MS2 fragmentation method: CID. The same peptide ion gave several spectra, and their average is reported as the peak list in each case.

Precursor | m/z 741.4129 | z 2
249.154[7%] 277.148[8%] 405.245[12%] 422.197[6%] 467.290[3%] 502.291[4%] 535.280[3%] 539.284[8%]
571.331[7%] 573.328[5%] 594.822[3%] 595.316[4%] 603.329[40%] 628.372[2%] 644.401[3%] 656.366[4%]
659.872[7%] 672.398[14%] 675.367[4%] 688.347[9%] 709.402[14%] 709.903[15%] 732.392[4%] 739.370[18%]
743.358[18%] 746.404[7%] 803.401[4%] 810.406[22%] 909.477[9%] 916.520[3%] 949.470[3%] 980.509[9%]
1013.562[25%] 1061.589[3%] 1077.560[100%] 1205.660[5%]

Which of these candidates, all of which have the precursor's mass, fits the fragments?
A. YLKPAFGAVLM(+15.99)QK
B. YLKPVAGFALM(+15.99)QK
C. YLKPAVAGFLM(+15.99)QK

Answer: C, YLKPAVAGFLM(+15.99)QK.

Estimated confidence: 99%
Peak annotations: 422.197 = y3 | 535.280 = y4 | 739.370 = y6 | 810.406 = y7 | 909.477 = y8 | 980.509 = y9 | 1077.560 = y10 | 539.284 = y10^2+ | 1205.660 = y11 | 603.329 = y11^2+ | 659.872 = y12^2+ | 277.148 = b2 | 405.245 = b3 | 502.291 = b4 | 573.328 = b5 | 672.398 = b6 | 675.367 = y6-CH4SO | 746.404 = y7-CH4SO | 916.520 = y9-CH4SO | 1013.562 = y10-CH4SO | 571.331 = y11-CH4SO^2+ | 594.822 = y11-NH3^2+ | 595.316 = b11-H2O^2+ | 249.154 = a2 | 644.401 = a6 | 709.402 = p-CH4SO^2+ | 732.392 = p-H2O^2+ | 709.903 = p-CH4SO^2+ isotope